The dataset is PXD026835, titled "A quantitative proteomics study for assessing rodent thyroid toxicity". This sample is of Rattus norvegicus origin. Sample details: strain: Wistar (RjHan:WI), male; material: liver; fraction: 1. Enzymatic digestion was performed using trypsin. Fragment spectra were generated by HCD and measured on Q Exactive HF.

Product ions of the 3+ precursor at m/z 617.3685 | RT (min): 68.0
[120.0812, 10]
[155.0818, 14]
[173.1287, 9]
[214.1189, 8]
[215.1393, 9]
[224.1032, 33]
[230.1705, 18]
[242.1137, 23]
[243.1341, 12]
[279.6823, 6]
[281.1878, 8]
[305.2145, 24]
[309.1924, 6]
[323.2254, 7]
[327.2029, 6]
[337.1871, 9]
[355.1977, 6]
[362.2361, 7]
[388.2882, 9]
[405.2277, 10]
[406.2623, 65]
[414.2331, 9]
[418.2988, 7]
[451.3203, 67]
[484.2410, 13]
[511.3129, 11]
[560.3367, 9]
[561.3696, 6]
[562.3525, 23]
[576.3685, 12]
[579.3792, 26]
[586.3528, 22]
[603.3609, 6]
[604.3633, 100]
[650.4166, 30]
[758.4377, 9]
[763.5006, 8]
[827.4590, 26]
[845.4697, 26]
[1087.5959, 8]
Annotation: 604.3633 is b3, 451.3203 is y1, 406.2623 is b1, 224.1032 is int(PGS-18), 650.4166 is y3, 845.4697 is b6, 827.4590 is b6-18, 579.3792 is y2, 305.2145 is cleaved tag, 562.3525 is y2-17, 242.1137 is int(PGS), 586.3528 is b3-18, 155.0818 is int(PG), 484.2410 is int(PGSLE), 243.1341 is int(LE), 576.3685 is a3, 758.4377 is b5, 215.1393 is int(LE-28), 1087.5959 is b8, 763.5006 is y4, 355.1977 is int(PGSL), 561.3696 is y2-18
Candidate: [TMTpro]-TPTPGSLELAQK[TMTpro], probability 0.99
Mods: a TMTpro tag on the N-terminus and a TMTpro tag on K12; Error: +1.7 ppm; Cleavages seen: 8 of 11; Species: Rattus norvegicus